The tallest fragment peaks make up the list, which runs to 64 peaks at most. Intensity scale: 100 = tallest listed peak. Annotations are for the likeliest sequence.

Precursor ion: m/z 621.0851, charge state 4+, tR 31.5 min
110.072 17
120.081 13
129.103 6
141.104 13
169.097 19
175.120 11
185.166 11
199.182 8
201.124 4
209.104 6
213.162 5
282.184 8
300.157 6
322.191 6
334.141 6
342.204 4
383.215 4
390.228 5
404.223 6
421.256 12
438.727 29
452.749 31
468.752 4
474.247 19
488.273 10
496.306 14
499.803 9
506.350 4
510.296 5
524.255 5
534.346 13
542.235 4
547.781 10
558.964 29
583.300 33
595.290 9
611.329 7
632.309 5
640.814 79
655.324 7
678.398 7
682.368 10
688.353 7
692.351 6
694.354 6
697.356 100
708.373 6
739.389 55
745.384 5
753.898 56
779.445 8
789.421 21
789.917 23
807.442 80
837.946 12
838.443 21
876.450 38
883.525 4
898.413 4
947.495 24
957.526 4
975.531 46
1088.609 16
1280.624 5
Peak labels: 697.36 (y13++), 807.44 (b8+), 640.81 (y12++), 753.90 (y14++), 739.39 (y7+), 975.53 (b10+), 876.45 (y8+), 583.30 (y11++), 452.75 (b9++), 558.96 (y16+++), 438.73 (y8++), 947.50 (y9+), 789.92 (y15++ M+1), 838.44 (y16++ M+1), 789.42 (y15++), 474.25 (y9++), 169.10 (int. PA), 110.07 (immonium H), 1088.61 (b11+), 496.31 (y4+), 141.10 (int. PA-CO), 534.35 (b5+), 120.08 (immonium F), 421.26 (b4+), 837.95 (y16++), 175.12 (y1+), 185.17 (a2+), 547.78 (y10++), 682.37 (y6+), 488.27 (b10++), 779.45 (a8+), 282.18 (int. PAL), 611.33 (y5+), 688.35 (y13-H2O++), 678.40 (b7+), 334.14 (int. DAF), 322.19 (int. LAH), 209.10 (int. AH), 404.22 (b8++), 300.16 (int. LDA), 213.16 (b2+), 1280.62 (y12+), 510.30 (int. PALLD), 745.38 (y14-NH3++), 957.53 (b10-H2O+), 383.22 (y3+), 201.12 (int. LS), 342.20 (int. LLD), 506.35 (a5+)
Proposed peptides:
#1 VLAHLSGEPALLDAFAHGADIHAR (very strong, 99%)
Modifications: none
Chemical formula: C111H173N33O32
Theoretical neutral mass: 2480.2924 Da
Error: +7.6 ppm
Source protein: DNA polymerase I (polA, A0A4P6HPB9)
Observed mass: 2480.311 Da
Residues the ladder does not order: V1-L2, A3-H4, S6-G7, H22-A23

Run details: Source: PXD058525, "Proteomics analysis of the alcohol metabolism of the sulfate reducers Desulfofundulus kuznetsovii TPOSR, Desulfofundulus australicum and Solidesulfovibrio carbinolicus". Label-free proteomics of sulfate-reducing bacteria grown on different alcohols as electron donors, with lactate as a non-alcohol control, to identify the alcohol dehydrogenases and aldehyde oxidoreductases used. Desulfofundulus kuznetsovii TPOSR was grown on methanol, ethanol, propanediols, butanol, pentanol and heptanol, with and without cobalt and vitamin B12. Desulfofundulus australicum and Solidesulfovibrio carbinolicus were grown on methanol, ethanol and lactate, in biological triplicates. Conditions of this sample: material: cells; genotype: wild type; treatment: electron donor: ethanol; dose: 20 mM; medium: sulfate basal medium with cobalt and vitamin B12; time: mid-exponential phase. For digestion, trypsin was used. Fragment spectra were generated by HCD and measured on Orbitrap Exploris 480.